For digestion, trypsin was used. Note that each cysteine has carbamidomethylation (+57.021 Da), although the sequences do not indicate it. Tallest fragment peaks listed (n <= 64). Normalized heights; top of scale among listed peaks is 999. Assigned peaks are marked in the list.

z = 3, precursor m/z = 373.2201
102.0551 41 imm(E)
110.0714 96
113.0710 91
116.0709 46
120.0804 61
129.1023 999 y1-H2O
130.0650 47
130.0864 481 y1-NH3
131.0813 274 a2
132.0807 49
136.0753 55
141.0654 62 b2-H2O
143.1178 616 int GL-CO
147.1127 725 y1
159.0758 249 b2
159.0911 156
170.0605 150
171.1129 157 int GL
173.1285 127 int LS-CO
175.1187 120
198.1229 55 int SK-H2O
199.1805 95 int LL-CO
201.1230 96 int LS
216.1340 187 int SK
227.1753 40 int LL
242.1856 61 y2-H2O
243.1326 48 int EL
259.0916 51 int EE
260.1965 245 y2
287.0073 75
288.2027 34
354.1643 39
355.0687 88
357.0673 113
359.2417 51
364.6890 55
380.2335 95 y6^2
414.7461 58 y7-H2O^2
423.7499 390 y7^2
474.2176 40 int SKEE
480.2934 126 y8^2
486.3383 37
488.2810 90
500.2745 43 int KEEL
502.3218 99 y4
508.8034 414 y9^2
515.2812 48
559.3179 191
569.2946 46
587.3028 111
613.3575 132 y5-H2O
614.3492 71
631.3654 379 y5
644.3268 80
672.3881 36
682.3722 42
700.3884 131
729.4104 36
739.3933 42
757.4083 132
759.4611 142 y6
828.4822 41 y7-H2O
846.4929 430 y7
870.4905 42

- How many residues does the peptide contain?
  A total of 10 residues.

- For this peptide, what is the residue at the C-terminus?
  Lysine, written K.

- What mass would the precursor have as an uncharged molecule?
  1116.638 Da, where the mass equals 3 times (m/z − 1.00728).

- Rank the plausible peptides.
  TGLSKEELLK
How sure: 99%